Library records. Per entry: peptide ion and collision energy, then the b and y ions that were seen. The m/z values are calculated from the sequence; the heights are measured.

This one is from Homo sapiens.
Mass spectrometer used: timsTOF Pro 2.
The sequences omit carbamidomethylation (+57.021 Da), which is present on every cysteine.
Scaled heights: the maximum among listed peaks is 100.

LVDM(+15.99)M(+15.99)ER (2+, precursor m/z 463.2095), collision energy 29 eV
(213.160 53) <b2> / (304.162 25) <y2> / (451.197 32) <y3> / (598.232 19) <y4> / (713.259 100) <y5>
(812.328 60) <y6>

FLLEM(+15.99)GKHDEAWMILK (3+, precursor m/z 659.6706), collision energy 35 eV
(261.160 100) <b2> / (503.286 49) <b4> / (650.322 32) <b5> / (737.863 85) <y12++> / (802.384 73) <y13++>
(802.865 74) <b13++> / (858.926 62) <y14++> / (859.407 71) <b14++> / (915.468 43) <y15++> / (1216.567 52) <b10>

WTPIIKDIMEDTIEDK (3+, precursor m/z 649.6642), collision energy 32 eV
(262.140 70) <y2> / (288.134 53) <b2> / (385.187 56) <b3> / (391.182 35) <y3> / (490.716 67) <y8++>
(504.266 47) <y4> / (605.314 94) <y5> / (720.341 100) <y6> / (725.361 82) <y12++> / (781.903 70) <y13++>
(830.429 80) <y14++> / (849.384 87) <y7> / (880.953 87) <y15++> / (980.424 49) <y8> / (1093.508 62) <y9>
(1208.535 12) <y10> / (1336.630 44) <y11> / (1562.798 30) <y13>

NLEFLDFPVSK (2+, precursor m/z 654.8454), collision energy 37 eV
(228.134 38) <b2> / (357.177 100) <b3> / (577.334 28) <y5> / (692.361 34) <y6> / (732.356 24) <b6>
(805.445 68) <y7> / (952.514 49) <y8> / (1081.556 48) <y9>

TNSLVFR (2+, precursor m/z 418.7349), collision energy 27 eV
(322.187 58) <y2> / (421.256 46) <y3> / (515.282 69) <b5> / (534.340 60) <y4> / (621.372 100) <y5>
(735.415 47) <y6>

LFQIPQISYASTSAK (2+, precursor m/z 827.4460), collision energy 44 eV
(261.160 21) <b2> / (389.218 100) <b3> / (406.230 29) <y4> / (493.262 10) <y5> / (502.302 26) <b4>
(564.299 21) <y6> / (599.355 22) <b5> / (727.362 36) <y7> / (814.394 29) <y8> / (840.498 28) <b7>
(927.478 3) <y9> / (1055.537 16) <y10> / (1090.593 9) <b9> / (1152.589 68) <y11> / (1248.662 9) <b11>
(1265.674 7) <y12> / (1393.732 18) <y13>

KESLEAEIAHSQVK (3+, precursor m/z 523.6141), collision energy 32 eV
(258.145 71) <b2> / (299.669 78) <y5++> / (345.177 90) <b3> / (391.730 60) <y7++> / (450.737 47) <b8++>
(461.272 40) <y4> / (486.256 53) <b9++> / (554.785 78) <b10++> / (556.291 59) <y10++> / (587.304 56) <b5>
(598.331 80) <y5> / (612.833 100) <y11++> / (658.341 54) <b6> / (669.368 40) <y6> / (711.865 54) <b13++>
(720.870 84) <y13++> / (782.452 40) <y7> / (787.383 92) <b7> / (900.467 33) <b8> / (911.495 57) <y8>
(971.504 53) <b9> / (982.532 43) <y9> / (1111.574 37) <y10> / (1195.595 37) <b11>

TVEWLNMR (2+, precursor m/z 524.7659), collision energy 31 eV
(306.159 36) <y2> / (420.202 51) <y3> / (533.286 23) <y4> / (719.366 74) <y5> / (848.408 100) <y6>
(947.477 86) <y7>

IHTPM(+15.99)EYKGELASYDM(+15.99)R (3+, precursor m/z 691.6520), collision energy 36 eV
(251.150 58) <b2> / (352.198 68) <b3> / (600.245 22) <y4> / (601.779 56) <b10++> / (674.814 100) <y11++>
(687.277 89) <y5> / (693.840 65) <b12++> / (725.329 35) <b6> / (739.335 48) <y12++> / (758.314 59) <y6>
(861.379 68) <y14++> / (888.392 42) <b7> / (911.903 18) <y15++> / (1057.462 8) <y9>

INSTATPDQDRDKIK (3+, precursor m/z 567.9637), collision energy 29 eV
(509.270 52) <y8++> / (557.796 38) <y9++> / (588.299 28) <b6> / (608.320 43) <y10++> / (643.839 74) <y11++>
(659.420 31) <y5> / (694.362 56) <y12++> / (721.847 45) <b13++> / (737.878 100) <y13++> / (774.447 18) <y6>
(794.900 21) <y14++> / (800.378 47) <b8> / (902.505 19) <y7> / (1017.532 58) <y8> / (1114.585 19) <y9>

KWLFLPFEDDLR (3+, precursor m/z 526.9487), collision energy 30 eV
(288.203 84) <y2> / (315.182 71) <b2> / (403.230 14) <y3> / (428.266 64) <b3> / (446.214 57) <y7++>
(518.257 51) <y4> / (575.334 85) <b4> / (647.299 100) <y5> / (688.418 72) <b5> / (785.471 35) <b6>
(794.368 54) <y6> / (891.421 62) <y7> / (932.539 41) <b7>

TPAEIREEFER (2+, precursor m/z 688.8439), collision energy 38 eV
(270.145 70) <b3> / (399.187 60) <b4> / (451.230 77) <y3> / (580.273 83) <y4> / (668.373 91) <b6>
(709.315 66) <y5> / (797.415 67) <b7> / (926.458 100) <b8> / (978.500 55) <y7> / (1073.526 44) <b9>
(1178.580 30) <y9> / (1202.569 56) <b10>

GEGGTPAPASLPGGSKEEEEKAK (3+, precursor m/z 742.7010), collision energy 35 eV
(402.162 81) <b5> / (475.287 32) <y4> / (570.252 50) <b7> / (596.296 32) <y11++> / (644.823 39) <y12++>
(701.365 48) <y13++> / (733.373 54) <y6> / (738.342 14) <b9> / (744.881 42) <y14++> / (828.926 64) <y16++>
(864.444 90) <y17++> / (912.971 100) <y18++> / (963.494 37) <y19++> / (1020.516 32) <y21++> / (1288.638 28) <y12>

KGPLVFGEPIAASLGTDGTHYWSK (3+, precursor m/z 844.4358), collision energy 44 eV
(420.224 44) <y3> / (439.711 46) <y7++> / (463.261 36) <b9++> / (495.329 48) <b5> / (519.803 46) <b10++>
(547.749 51) <y9++> / (555.321 100) <b11++> / (576.259 39) <y10++> / (583.287 41) <y4> / (590.840 74) <b12++>
(632.801 41) <y11++> / (634.356 43) <b13++> / (642.397 30) <b6> / (676.318 76) <y12++> / (699.419 21) <b7>
(711.836 77) <y13++> / (720.346 35) <y5> / (747.355 57) <y14++> / (821.394 39) <y6> / (827.446 22) <b17++>
(828.461 90) <b8> / (852.423 74) <y16++> / (878.416 50) <y7> / (925.514 6) <b9> / (945.455 44) <y18++>
(993.442 62) <y8> / (1018.989 34) <y19++> / (1038.598 31) <b10> / (1056.542 26) <b21++> / (1094.490 35) <y9>
(1109.635 51) <b11> / (1125.066 32) <y21++> / (1149.581 39) <b22++> / (1151.512 48) <y10> / (1180.672 18) <b12>
(1193.097 43) <b23++> / (1264.596 22) <y11> / (1267.704 23) <b13> / (1351.628 30) <y12> / (1422.665 26) <y13>
(1493.702 10) <y14>